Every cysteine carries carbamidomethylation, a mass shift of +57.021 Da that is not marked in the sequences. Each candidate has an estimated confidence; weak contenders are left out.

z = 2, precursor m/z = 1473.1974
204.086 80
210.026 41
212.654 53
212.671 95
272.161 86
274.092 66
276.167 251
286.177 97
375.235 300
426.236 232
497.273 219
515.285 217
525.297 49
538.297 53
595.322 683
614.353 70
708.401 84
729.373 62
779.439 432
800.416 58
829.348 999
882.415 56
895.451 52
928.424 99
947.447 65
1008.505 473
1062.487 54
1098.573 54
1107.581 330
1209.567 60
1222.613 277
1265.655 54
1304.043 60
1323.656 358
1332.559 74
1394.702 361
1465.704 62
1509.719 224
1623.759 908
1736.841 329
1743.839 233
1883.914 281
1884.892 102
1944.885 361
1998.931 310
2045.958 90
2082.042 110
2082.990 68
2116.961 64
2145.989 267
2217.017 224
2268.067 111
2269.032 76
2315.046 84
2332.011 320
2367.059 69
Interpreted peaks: 272.161 = int(LAS) | 276.167 = y2 | 286.177 = b3 | 375.235 = y3 | 426.236 = b5-H2O | 497.273 = b6-H2O | 515.285 = b6 | 538.297 = y4 | 595.322 = y5 | 614.353 = b7 | 708.401 = y6 | 729.373 = b8 | 779.439 = y7 | 800.416 = b9 | 947.447 = b10 | 1008.505 = y9 | 1062.487 = b11 | 1107.581 = y10 | 1209.567 = b12 | 1222.613 = y11 | 1323.656 = y12 | 1394.702 = y13 | 1509.719 = y14 | 1623.759 = y15 | 1736.841 = y16 | 1883.914 = y17 | 1998.931 = y18 | 2145.989 = y19 | 2217.017 = y20 | 2315.046 = y21-NH3 | 2332.011 = y21
Putative IDs:
#1 TALASAVDAM[Oxidation]DFINDATDVNDALGYVTR (99%)
Mods: oxidation on M10; Formula: C125H197N33O47S; Mass error: +1.4 ppm; Explained intensity: 71%; Backbone bonds with an ion: 21 of 27; From protein: Collagen alpha-1(VI) chain (COL6A1, P12109); Taxon: Homo sapiens; Observed mass: 2944.380 Da; Order not fixed by the main ion series: T1-L3, A4-A6, N20-D21, T27-R28

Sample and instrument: Source species: Homo sapiens. Sample details: material: lung tissue; clinical group: adjacent non-malignant lung tissue; method: nanoLC-MS/MS, Q Exactive Plus, data-dependent, label-free. MS2 fragmentation method: HCD.